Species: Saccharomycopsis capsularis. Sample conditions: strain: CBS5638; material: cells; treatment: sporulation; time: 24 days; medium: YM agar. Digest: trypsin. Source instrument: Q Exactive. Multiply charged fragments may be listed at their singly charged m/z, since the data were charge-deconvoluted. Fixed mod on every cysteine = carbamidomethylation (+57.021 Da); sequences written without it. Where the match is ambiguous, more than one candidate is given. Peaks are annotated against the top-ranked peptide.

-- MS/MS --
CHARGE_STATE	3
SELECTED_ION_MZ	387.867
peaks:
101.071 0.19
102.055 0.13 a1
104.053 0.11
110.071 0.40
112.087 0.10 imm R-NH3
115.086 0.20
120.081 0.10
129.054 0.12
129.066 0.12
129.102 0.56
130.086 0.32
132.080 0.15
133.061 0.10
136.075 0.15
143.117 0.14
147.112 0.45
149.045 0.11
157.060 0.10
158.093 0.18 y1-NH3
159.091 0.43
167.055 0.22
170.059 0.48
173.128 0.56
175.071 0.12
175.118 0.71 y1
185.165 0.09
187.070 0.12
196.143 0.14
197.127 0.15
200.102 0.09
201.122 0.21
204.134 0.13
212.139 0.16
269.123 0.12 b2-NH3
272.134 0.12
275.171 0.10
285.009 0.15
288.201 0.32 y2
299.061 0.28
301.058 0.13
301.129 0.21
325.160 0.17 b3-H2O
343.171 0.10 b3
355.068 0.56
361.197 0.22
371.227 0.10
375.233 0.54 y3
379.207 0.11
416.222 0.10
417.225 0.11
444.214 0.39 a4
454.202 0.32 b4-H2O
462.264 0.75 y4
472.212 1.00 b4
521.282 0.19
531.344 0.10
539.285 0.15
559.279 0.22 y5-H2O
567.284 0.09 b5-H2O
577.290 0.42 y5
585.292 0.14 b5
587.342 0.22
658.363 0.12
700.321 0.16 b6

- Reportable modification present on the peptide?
  No.

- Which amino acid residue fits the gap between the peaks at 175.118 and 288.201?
  The gap amounts to 113.083; the matching residue is leucine or isoleucine (L/I) at residue mass 113.084.

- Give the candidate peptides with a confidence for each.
  ERGELDSSLR
P(correct): 99%
Not ruled out: none